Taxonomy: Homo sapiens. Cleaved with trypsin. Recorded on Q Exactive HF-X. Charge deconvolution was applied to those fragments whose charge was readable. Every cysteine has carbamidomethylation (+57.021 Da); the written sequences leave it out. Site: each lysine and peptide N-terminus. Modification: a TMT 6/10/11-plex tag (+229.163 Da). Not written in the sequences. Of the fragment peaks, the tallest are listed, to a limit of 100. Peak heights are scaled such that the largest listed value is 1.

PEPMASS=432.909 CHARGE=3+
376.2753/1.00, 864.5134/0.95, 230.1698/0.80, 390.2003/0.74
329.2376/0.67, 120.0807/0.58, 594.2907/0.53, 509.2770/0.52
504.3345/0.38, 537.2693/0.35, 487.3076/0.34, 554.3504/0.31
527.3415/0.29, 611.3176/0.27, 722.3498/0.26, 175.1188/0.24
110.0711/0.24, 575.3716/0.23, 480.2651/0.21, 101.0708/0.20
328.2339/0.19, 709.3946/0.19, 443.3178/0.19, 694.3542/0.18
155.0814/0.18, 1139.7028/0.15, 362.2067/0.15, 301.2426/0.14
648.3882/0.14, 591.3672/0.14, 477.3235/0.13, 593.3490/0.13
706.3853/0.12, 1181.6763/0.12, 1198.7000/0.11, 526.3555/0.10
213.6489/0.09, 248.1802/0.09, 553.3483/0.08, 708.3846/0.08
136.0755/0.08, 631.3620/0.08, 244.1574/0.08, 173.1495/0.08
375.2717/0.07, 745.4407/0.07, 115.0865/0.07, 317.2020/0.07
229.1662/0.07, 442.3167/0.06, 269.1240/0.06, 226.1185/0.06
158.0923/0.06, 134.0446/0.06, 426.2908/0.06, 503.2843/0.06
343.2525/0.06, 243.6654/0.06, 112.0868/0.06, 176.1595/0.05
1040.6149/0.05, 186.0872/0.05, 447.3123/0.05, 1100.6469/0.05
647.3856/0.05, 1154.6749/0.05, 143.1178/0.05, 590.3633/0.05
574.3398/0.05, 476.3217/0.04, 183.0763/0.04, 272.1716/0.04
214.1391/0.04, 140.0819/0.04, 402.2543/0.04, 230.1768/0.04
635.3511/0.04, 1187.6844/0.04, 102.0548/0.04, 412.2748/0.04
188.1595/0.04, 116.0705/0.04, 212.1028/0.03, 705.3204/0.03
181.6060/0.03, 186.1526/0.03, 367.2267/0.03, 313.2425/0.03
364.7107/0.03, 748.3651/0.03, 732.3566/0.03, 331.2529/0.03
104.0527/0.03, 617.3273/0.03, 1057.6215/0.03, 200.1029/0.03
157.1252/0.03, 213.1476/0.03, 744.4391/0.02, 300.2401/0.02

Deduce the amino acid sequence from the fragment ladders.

With m/z 432.909 and charge 3+, the precursor has a neutral mass of 1295.705 Da.

y-ion ladder, read starting at the C-terminus, from H2O plus a proton (19.018):
y1 376.2753: +357.2575 = K(+229.16)
y2 504.3345: +128.0592 = Q
y3 575.3716: +71.0371 = A
The gap from the last y ion to the whole peptide (MH+) is 721.34, which corresponds to a gap (residues unknown)

b series | from N-terminus | start H+ (1.007):
b1 390.2003: +389.1930 = C(+57.02) with the terminal +229.16
b2 537.2693: +147.0690 = F
b3 594.2907: +57.0214 = G
b4 722.3498: +128.0591 = Q
(MH+ - H2O) less the final b ion: 556.35 = a gap (residues unknown)

Match = CFGQAQK, mass (calc.) = 1295.706 Da.

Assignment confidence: confident, 99%
Interpreted peaks: 376.2753 = y1, 504.3345 = y2, 575.3716 = y3, 390.2003 = b1, 537.2693 = b2, 594.2907 = b3, 722.3498 = b4, 487.3076 = y2-NH3, 244.1574 = y2-NH3(2+), 705.3204 = b4-NH3, 362.2067 = a1, 509.2770 = a2, 694.3542 = a4, 101.0708 = imm Q, 120.0807 = imm F, 230.1698 = cleaved tag